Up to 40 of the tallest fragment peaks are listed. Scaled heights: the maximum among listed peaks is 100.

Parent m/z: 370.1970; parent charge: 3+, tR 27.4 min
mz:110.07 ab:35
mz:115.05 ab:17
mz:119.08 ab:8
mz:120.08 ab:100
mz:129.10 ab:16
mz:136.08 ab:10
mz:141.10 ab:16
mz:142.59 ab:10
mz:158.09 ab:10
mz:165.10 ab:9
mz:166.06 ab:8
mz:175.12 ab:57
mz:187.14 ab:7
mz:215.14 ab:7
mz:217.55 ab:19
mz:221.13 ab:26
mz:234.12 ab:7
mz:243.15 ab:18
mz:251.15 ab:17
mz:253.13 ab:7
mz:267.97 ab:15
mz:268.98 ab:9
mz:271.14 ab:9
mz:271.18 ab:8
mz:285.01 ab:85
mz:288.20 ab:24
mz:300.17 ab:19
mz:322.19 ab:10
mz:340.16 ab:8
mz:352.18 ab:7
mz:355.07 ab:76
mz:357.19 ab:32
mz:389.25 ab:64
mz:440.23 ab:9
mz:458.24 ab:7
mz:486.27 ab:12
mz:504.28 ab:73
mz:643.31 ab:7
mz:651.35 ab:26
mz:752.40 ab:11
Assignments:
ion	m/z
imm F	120.08
y1-NH3	158.09
y1	175.12
int. TL-CO	187.14
int. TL	215.14
y2-NH3	271.18
y2	288.20
b2-NH3	340.16
b2	357.19
y3	389.25
b3-H2O	440.23
b3	458.24
y4-H2O	486.27
y4	504.28
y5	651.35
y6	752.40
Interpretation: NK[+114.0429]TFDTLR (high, 99%)
Formula: C47H77N15O16; Monoisotopic mass: 1107.5673 Da; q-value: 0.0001; Order taken from the database: N1-K2

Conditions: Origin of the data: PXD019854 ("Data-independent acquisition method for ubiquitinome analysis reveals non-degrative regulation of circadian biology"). Sample source (organism): Homo sapiens. Conditions of this sample: strain: U2OS; material: cells; treatment: MG132 (proteasome inhibitor); dose: 10 µM; time: 4 h; medium: DMEM with 10% fetal bovine serum; extract: diGly (K-ε-GG) antibody enrichment; fraction: pool P1. The proteins underwent trypsin digestion. Acquisition details: instrument Q Exactive, fragmentation HCD.